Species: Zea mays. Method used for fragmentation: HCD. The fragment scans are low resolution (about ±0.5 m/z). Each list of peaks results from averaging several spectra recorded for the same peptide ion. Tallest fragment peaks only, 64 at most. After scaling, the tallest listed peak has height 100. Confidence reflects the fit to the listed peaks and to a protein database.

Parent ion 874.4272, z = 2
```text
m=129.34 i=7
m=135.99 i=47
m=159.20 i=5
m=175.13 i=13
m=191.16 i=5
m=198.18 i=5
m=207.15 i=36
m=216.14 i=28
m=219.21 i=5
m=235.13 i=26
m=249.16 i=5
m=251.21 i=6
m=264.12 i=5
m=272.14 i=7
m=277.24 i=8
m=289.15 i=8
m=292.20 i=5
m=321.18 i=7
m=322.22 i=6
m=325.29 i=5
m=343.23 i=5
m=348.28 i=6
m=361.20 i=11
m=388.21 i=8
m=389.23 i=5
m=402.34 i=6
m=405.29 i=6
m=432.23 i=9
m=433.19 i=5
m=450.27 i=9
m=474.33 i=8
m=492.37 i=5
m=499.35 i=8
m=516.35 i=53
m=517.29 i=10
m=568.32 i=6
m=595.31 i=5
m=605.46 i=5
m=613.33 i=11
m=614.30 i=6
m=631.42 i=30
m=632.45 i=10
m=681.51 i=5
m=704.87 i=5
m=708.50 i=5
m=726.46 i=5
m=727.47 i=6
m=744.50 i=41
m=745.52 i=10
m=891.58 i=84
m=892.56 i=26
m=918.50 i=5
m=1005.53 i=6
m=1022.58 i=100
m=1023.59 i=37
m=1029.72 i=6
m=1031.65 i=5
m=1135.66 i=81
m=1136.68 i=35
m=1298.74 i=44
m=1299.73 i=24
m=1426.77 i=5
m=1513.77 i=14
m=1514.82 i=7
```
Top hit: AYSQYLMFLDNLNR
Assignment confidence: 0.99
Modifications: none | Elemental formula: C79H118N20O23S | Share of listed intensity explained: 81% | Bonds covered: 12 of 13 | Order not shown by the fragments: A1-Y2
Peak assignments:
mz,ion
135.99,immonium Y
175.13,y1
207.15,a2
235.13,b2
272.14,y2-NH3
289.15,y2
322.22,b3
402.34,y3
432.23,b4-H2O
450.27,b4
499.35,y4-NH3
516.35,y4
517.29,y4 13C
568.32,y9 2+
595.31,b5-H2O
613.33,b5
631.42,y5
632.45,y5 13C
704.87,y11-H2O 2+
708.50,b6-H2O
727.47,y6-NH3
744.50,y6
745.52,y6 13C
891.58,y7
892.56,y7 13C
1005.53,y8-NH3
1022.58,y8
1023.59,y8 13C
1135.66,y9
1136.68,y9 13C
1298.74,y10
1299.73,y10 13C
1426.77,y11
1513.77,y12
1514.82,y12 13C